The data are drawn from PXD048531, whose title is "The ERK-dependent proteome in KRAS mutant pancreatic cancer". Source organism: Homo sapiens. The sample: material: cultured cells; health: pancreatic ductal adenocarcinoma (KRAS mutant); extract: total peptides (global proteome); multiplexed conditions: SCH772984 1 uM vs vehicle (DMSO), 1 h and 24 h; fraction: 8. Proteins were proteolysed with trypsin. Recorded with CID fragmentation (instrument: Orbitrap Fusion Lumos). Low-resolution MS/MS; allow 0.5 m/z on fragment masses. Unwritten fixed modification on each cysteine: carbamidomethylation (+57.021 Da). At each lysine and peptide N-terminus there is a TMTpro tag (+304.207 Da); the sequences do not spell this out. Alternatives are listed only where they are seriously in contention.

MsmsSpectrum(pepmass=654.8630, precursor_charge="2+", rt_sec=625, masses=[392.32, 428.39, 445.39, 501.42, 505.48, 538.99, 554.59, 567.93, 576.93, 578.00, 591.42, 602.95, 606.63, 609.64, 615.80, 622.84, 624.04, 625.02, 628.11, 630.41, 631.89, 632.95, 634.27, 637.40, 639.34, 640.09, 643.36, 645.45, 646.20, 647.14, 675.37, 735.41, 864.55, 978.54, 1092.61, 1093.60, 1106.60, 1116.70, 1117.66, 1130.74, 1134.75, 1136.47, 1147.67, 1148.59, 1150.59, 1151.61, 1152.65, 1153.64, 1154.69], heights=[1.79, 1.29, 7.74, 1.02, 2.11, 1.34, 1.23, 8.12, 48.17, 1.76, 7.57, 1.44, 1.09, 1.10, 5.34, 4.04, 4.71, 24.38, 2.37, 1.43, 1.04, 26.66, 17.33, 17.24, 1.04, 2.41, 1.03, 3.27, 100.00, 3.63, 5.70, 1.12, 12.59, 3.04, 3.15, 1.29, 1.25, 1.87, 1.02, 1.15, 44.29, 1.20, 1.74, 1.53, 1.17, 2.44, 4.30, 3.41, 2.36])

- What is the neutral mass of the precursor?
  Neutral mass = 2 × (m/z − 1.00728) = 1307.711 Da.

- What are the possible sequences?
  SLETENRR
Estimated confidence: high

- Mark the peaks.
  445.39,y(3)
505.48,b(2)
567.93,b(7)^2
634.27,b(3)
646.20,p-H2O^2
675.37,y(5)
864.55,b(5)
978.54,b(6)
1134.75,b(7)